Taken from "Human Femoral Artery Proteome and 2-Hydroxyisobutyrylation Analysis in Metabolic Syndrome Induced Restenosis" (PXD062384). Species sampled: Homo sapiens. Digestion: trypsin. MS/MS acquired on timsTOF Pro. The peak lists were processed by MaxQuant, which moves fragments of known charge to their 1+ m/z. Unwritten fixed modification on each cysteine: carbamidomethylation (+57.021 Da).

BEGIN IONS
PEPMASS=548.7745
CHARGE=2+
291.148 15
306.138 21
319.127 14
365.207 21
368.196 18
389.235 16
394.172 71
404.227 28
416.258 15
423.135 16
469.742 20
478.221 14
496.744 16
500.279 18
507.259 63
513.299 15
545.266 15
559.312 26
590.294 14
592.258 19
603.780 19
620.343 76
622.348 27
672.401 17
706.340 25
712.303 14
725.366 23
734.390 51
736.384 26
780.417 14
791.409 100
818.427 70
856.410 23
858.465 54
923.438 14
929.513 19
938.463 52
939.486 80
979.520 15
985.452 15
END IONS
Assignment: SFAGNLNT(-18.01)YK - outside chance, 30% / SAFGNLNT(-18.01)YK - outside chance, 5% / none of these - favoured, 65%
Two adjacent residues could be the other way round.
Neutral mass: 1095.534 Da
Explained peaks for the first candidate: y4 (507.259) | y5 (620.343) | y6 (734.390) | y7 (791.409) | b6 (590.294) | y9-NH3++ (496.744)